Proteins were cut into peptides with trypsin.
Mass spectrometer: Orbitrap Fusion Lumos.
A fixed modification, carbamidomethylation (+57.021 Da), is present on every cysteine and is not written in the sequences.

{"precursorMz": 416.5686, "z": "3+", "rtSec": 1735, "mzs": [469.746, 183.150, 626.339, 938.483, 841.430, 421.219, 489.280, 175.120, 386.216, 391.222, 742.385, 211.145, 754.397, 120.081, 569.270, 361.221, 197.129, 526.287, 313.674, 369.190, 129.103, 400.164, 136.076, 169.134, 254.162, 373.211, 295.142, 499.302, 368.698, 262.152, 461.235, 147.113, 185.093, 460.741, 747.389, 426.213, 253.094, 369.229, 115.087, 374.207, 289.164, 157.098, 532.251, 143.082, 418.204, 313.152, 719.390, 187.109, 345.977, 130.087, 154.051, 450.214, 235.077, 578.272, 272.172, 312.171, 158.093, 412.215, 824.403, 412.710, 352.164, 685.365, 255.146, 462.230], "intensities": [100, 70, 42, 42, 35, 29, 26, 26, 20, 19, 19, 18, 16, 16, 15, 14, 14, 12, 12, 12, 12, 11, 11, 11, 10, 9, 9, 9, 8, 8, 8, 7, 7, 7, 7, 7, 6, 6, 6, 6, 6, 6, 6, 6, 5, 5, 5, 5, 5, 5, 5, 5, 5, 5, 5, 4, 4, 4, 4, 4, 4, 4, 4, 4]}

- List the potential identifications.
  VPLPSQHQVSR, 99%

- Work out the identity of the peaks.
  y1 at 175.120, y2 at 262.152, y3 at 361.221, y4 at 489.280, y5 at 626.339, y5^2 at 313.674, y6 at 754.397, y7 at 841.430, y7^2 at 421.219, y8 at 938.483, y8^2 at 469.746, y9^2 at 526.287, b2 at 197.129, y1-17 at 158.093, y6-18^2 at 368.698, y6-17^2 at 369.190, y7-17 at 824.403, y7-18^2 at 412.215, y7-17^2 at 412.710, y8-18^2 at 460.741, y8-17^2 at 461.235, b7-17 at 742.385, a2 at 169.134, internal PS-28 at 157.098, internal PL-28 at 183.150, internal PS at 185.093, internal VS at 187.109, internal PL at 211.145, internal PSQ-18 at 295.142, internal PSQ at 313.152, internal PSQH at 450.214, internal PSQHQ at 578.272
Likely also present: RPHLGGELGGPR/3 at m/z 415.90, with b2 at 254.162, y2 at 272.172, y4 at 386.216, b3 at 391.222, y5 at 499.302, y7 at 685.365, b7 at 747.389